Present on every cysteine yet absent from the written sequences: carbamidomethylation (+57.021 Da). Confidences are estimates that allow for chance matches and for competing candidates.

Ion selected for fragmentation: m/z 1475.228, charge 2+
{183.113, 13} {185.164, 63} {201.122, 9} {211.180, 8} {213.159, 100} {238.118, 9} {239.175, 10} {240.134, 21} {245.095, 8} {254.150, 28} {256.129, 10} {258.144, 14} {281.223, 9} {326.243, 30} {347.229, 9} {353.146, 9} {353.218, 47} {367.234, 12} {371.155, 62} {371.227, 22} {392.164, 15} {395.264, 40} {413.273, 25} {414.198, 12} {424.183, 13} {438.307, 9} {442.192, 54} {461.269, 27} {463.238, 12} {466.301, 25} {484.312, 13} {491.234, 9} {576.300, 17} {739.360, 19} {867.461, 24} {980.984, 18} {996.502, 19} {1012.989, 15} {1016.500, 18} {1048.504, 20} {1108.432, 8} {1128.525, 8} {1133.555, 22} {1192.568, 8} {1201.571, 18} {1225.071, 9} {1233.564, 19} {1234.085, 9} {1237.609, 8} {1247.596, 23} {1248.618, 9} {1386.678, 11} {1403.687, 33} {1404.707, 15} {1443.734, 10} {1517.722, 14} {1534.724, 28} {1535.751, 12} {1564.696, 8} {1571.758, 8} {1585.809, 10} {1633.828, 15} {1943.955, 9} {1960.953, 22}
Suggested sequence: VIISAPSADAPM[Oxidation]FVMGVNHEKYDNSLK (98%)
Modifications: oxidation on M12; Matched intensity: 74%; Cleavages seen: 17 of 26; Measured neutral mass: 2948.441 Da; Stretches of unproven order: V1-I2, P6-D9, P11-F13, G16-V17, S25-K27
Fragment ions: 183.113: internal-IS-H2O, 185.164: a2, 201.122: internal-IS, 213.159: b2, 238.118: internal-SAP-H2O, 240.134: internal-EK-H2O, 245.095: internal-PM[Oxidation], 256.129: internal-SAP, 258.144: internal-EK, 326.243: b3, 347.229: y3, 371.155: internal-PSAD, 392.164: internal-PM[Oxidation]F, 395.264: b4-H2O, 413.273: b4, 442.192: internal-PSADA, 461.269: y4, 466.301: b5-H2O, 484.312: b5, 491.234: internal-PM[Oxidation]FV, 576.300: y5, 739.360: y6, 867.461: y7, 980.984: y17-CH4SO 2+, 996.502: y8, 1012.989: y17 2+, 1016.500: y18-CH4SO 2+, 1048.504: y18 2+, 1133.555: y9, 1201.571: y22-CH4SO 2+, 1225.071: y22-NH3 2+, 1233.564: y22 2+, 1247.596: y10, 1386.678: y12-NH3, 1403.687: y12, 1517.722: y13-NH3, 1534.724: y13, 1633.828: y14, 1960.953: y17-CH4SO

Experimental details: Organism(s): Homo sapiens. Conditions of this sample: clinical group: histologically normal; time: fetal; material: liver; extract: basic reversed-phase peptide fractionation; method: basic reversed-phase fractionation, LTQ Orbitrap Elite; fraction: 02. The digesting enzyme was trypsin. Fragmentation = HCD.